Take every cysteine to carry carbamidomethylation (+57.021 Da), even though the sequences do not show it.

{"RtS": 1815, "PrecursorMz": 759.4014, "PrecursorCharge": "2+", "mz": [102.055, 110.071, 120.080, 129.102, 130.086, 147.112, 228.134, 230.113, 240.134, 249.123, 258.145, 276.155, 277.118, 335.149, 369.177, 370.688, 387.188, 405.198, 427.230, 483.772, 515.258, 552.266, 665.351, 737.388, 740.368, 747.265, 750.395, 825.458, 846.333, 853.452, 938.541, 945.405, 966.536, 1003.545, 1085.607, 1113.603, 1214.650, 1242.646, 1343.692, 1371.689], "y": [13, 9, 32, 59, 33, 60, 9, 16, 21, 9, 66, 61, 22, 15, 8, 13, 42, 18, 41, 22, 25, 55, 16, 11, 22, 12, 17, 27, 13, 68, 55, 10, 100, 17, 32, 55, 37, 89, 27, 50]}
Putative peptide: TQERPQLIFEEK [99%]
Elemental formula: C67H108N18O22 | Calculated monoisotopic mass: 1516.7886 Da | Precursor mass error: -0.2 ppm | Explained intensity: 92% | Cleavages seen: 8 of 11 | Order not fixed by the main ion series: T1-Q2, E3-R4, P5-Q6
Identified fragments: 102.055 (imm E) | 120.080 (imm F) | 129.102 (y(1)-H2O) | 130.086 (y(1)-NH3) | 147.112 (y(1)) | 230.113 (b(2)) | 249.123 (FE-CO internal) | 258.145 (y(2)-H2O) | 276.155 (y(2)) | 277.118 (FE internal) | 370.688 (b(6)(2+)) | 387.188 (y(3)-H2O) | 405.198 (y(3)) | 427.230 (b(7)(2+)) | 483.772 (b(8)(2+)) | 515.258 (b(4)) | 552.266 (y(4)) | 665.351 (y(5)) | 740.368 (b(6)) | 750.395 (precursor-H2O(2+)) | 825.458 (a(7)) | 853.452 (b(7)) | 938.541 (a(8)) | 966.536 (b(8)) | 1003.545 (y(8)) | 1085.607 (a(9)) | 1113.603 (b(9)) | 1214.650 (a(10)) | 1242.646 (b(10)) | 1343.692 (a(11)) | 1371.689 (b(11))

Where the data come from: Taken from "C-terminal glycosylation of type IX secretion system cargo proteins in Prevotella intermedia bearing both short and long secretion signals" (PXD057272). Origin (species): Prevotella intermedia ATCC 25611 = DSM 20706. Experimental condition: strain: ATCC 25611; medium: brain-heart infusion and tryptic soy broth with hemin, vitamin K and cysteine; time: 24 h growth. Protease: trypsin. Run on Orbitrap Fusion Lumos.